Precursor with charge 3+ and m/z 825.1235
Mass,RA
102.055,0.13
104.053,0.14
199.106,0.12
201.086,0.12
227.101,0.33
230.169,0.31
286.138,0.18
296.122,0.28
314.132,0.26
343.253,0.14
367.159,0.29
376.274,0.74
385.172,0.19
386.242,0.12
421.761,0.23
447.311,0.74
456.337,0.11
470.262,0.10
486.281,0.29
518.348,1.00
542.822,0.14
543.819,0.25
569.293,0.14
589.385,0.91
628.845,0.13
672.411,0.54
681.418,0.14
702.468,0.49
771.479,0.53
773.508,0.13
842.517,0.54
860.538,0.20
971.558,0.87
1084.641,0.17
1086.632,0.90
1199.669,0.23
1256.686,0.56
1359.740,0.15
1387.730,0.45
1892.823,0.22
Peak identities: {"y1 +K(tmt)": 376.274, "y2 +A": 447.311, "y3 +A": 518.348, "y4 +A": 589.385, "y5 +L": 702.468, "y6 +A": 773.508, "y7 +S": 860.538, "y9 +PE": 1086.632, "y9^2": 543.819, "b1 +(tmt)-L": 343.253, "b2 +I": 456.337, "b4 +TD": 672.411, "b5 +V": 771.479, "b6 +A": 842.517, "b7 +E": 971.558, "b8 +L": 1084.641, "b9 +D": 1199.669, "b10 +G": 1256.686, "b11 +M": 1387.730, "y11-18^2": 628.845, "a11": 1359.740, "internal PE-28": 199.106, "internal AE": 201.086, "internal PE": 227.101, "internal DVA": 286.138, "internal PES-18": 296.122, "internal PES": 314.132, "internal PESA": 385.172, "internal PESALA": 569.293, "E immonium": 102.055, "M immonium": 104.053, "intact tag": 230.169}
Rank 1: (tmt)-LITDVAELDGMPESALAAAK(tmt) (highly likely)
Mods: a TMT 6/10/11-plex tag on the N-terminus and a TMT 6/10/11-plex tag on K20 | Calculated monoisotopic mass: 2472.3551 Da | Precursor error: -2.6 ppm | Explained intensity: 89% | Backbone bonds with an ion: 17 of 19 | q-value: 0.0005 | Neutral mass: 2472.349 Da

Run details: Digestion enzyme: trypsin. Frag. method: HCD.